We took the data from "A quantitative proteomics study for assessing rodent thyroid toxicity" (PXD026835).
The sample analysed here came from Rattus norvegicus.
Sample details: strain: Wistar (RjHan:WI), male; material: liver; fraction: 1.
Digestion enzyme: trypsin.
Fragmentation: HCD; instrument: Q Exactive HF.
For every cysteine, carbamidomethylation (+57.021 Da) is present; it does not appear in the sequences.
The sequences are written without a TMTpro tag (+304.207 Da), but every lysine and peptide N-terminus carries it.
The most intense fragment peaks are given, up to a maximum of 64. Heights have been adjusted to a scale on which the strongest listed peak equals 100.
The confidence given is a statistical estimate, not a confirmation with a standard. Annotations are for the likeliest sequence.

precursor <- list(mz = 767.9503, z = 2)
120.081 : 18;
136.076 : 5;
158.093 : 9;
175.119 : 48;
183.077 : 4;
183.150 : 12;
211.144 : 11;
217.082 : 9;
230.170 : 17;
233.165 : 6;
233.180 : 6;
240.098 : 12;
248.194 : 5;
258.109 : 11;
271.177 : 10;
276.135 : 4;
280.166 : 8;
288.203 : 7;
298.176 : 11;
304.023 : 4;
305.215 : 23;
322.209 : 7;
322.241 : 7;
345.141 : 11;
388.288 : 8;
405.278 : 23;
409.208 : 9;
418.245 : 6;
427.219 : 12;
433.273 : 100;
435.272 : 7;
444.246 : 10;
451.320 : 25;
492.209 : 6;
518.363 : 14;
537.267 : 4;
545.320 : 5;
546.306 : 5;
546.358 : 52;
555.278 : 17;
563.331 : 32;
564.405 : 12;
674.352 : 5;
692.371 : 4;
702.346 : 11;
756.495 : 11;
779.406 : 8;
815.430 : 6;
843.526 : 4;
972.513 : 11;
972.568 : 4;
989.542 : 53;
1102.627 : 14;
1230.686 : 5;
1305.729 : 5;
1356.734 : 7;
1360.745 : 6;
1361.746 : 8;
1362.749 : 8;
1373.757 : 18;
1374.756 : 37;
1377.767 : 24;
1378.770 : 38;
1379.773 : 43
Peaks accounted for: 120.081 [imm F], 158.093 [y1-NH3], 175.119 [y1], 183.150 [IP-CO internal], 211.144 [IP internal], 217.082 [SE internal], 240.098 [EQ-H2O internal], 258.109 [EQ internal], 271.177 [y2-NH3], 276.135 [QF internal], 280.166 [PLS-H2O internal], 288.203 [y2], 298.176 [PLS internal], 305.215 [intact tag], 345.141 [SEQ internal], 405.278 [a1], 418.245 [y3-NH3], 427.219 [PLSE internal], 433.273 [b1], 435.272 [y3], 492.209 [SEQF internal], 518.363 [a2], 545.320 [y4-H2O], 546.306 [y4-NH3], 546.358 [b2], 555.278 [PLSEQ internal], 563.331 [y4], 692.371 [y5], 702.346 [PLSEQF internal], 756.495 [b4], 779.406 [y6], 843.526 [b5], 972.513 [y8-NH3], 972.568 [b6], 989.542 [y8], 1102.627 [y9]
Ranking:
1. QIPLSEQFLR - 0.99
Mods: only the fixed ones
Precursor mass error: +1.4 ppm
Share of listed intensity explained: 64%
Bonds covered: 8 of 9
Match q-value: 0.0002
Protein match: Aldehyde oxidase 1 (Aox1, Q9Z0U5)
Protein positions: 388-397
Protein's organism: Rattus norvegicus
Observed mass: 1533.886 Da
Residues the ladder does not order: P3-L4